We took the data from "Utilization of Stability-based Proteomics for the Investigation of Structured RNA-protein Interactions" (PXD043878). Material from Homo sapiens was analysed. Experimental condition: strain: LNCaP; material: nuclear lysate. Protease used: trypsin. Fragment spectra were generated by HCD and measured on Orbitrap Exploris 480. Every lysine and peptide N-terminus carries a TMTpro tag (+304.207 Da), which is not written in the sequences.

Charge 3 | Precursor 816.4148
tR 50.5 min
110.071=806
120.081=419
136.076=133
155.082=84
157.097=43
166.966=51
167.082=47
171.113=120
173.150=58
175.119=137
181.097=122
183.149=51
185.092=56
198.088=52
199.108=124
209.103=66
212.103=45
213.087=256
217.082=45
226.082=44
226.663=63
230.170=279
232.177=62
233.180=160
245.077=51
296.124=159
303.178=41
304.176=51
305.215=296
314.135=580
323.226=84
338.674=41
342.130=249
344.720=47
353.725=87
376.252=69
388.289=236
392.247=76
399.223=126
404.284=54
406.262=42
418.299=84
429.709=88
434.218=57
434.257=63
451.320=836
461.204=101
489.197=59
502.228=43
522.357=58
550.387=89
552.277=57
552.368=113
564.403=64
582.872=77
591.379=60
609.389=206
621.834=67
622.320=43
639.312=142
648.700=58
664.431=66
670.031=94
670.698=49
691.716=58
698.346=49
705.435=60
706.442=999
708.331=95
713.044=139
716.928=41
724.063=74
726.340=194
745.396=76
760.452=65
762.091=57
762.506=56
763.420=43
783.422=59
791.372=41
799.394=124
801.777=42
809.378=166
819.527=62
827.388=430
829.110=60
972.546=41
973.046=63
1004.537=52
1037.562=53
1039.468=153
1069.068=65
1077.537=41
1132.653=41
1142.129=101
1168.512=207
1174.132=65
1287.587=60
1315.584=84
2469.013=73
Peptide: SCGSSTPDEFPTDIPGTK
Confidence in the match: 99%
Calculated monoisotopic mass: 2446.2183 Da | Mass error: +1.7 ppm | Bonds covered: 13 of 17 | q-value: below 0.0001 | Protein match: Eukaryotic translation initiation factor 2 subunit 3 (EIF2S3, P41091) | Species: Homo sapiens
Peak labels:
y4 706.44
y1 451.32
internal TPD 314.14
b6 827.39
immonium F 120.08
cleaved tag 305.22
internal PDE 342.13
b9 1168.51
y3 609.39
b5 726.34
b6-H2O 809.38
internal TPD-H2O 296.12
b8 1039.47
b4 639.31
a6 799.39
y2 552.37
internal FPTD 461.20
b5-H2O 708.33
y4(2+) 353.73
b10 1315.58
b1 392.25
y5 819.53
y3-H2O 591.38
a10 1287.59
internal PDEF 489.20
b3 552.28
a5 698.35
y4-H2O(2+) 344.72
y8 1132.65